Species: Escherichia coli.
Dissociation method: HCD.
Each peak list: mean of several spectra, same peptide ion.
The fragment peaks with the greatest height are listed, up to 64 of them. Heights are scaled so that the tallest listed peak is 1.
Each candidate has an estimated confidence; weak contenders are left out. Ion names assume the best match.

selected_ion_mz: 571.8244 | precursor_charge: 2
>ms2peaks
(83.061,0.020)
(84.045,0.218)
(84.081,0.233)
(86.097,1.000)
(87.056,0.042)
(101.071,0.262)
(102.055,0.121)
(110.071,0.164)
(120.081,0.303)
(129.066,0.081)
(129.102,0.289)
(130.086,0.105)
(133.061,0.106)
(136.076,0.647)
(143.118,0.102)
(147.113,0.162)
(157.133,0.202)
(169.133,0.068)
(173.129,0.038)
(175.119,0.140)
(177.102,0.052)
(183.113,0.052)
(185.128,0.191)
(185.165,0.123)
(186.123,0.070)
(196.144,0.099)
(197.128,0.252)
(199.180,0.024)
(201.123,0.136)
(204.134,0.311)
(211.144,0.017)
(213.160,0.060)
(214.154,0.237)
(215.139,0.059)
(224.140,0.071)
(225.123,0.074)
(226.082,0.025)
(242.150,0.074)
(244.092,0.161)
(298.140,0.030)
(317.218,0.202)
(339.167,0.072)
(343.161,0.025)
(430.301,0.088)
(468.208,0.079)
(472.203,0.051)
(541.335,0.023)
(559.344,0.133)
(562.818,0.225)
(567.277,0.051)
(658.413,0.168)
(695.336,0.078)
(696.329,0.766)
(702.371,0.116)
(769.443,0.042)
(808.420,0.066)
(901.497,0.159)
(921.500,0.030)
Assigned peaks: 84.045 [Imm-E-H2O], 84.081 [Imm-K-NH3], 86.097 [Imm-L/I], 101.071 [a1], 102.055 [Imm-E], 129.102 [y1-H2O], 130.086 [y1-NH3], 147.113 [y1], 186.123 [y2-H2O], 204.134 [y2], 214.154 [a2], 224.140 [b2-H2O], 225.123 [b2-NH3], 242.150 [b2], 244.092 [internal-N[+0.9840]Q], 317.218 [y3], 339.167 [b3-H2O], 343.161 [internal-N[+0.9840]QV], 430.301 [y4], 468.208 [b4-NH3], 472.203 [internal-N[+0.9840]QVE], 541.335 [y5-H2O], 559.344 [y5], 562.818 [precursor-H2O++], 567.277 [b5-NH3], 658.413 [y6], 695.336 [b6-H2O], 769.443 [y7-NH3], 808.420 [b7-H2O], 901.497 [y8], 921.500 [b8-H2O]
Assignment: QLN[+0.9840]QVEILGK
ID confidence: 0.99
Lower-ranked matches: none close
Theoretical neutral mass: 1141.6343 Da